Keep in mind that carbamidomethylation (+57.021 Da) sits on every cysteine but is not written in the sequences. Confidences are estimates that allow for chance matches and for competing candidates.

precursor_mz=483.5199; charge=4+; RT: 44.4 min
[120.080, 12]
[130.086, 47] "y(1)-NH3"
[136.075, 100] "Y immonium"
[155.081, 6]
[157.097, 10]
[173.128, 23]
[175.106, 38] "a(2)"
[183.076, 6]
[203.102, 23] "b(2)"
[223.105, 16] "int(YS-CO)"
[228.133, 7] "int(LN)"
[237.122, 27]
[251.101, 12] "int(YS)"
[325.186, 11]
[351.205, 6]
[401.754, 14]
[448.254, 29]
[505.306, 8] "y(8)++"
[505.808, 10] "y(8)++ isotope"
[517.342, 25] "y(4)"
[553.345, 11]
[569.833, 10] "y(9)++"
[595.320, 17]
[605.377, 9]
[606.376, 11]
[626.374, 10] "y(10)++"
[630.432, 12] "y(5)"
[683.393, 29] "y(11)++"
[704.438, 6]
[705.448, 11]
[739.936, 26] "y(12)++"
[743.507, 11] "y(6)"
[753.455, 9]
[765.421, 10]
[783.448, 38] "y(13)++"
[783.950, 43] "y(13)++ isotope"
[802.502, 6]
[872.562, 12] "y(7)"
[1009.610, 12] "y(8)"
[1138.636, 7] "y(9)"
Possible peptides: {"TTYSLNLEHELITLRK": 0.99}
Molecular formula: C86H143N23O27
Bond coverage: 11 of 15
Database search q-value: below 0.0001
From protein: Allophagy receptor allo-1 (allo-1, Q9U389)
Location: 311-326
Taxon: Caenorhabditis elegans
Stretches of unproven order: T13-K16

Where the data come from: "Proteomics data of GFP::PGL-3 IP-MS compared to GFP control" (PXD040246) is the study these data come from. Origin (species): Caenorhabditis elegans. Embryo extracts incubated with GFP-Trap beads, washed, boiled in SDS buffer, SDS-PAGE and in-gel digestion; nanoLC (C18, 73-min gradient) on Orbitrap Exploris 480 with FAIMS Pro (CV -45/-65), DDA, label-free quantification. Sample details: material: embryos; treatment: heat stress (26 °C); extract: GFP-Trap immunoprecipitation. Proteins were cut into peptides with trypsin. The instrument was Orbitrap Exploris 480, and the fragmentation method was HCD.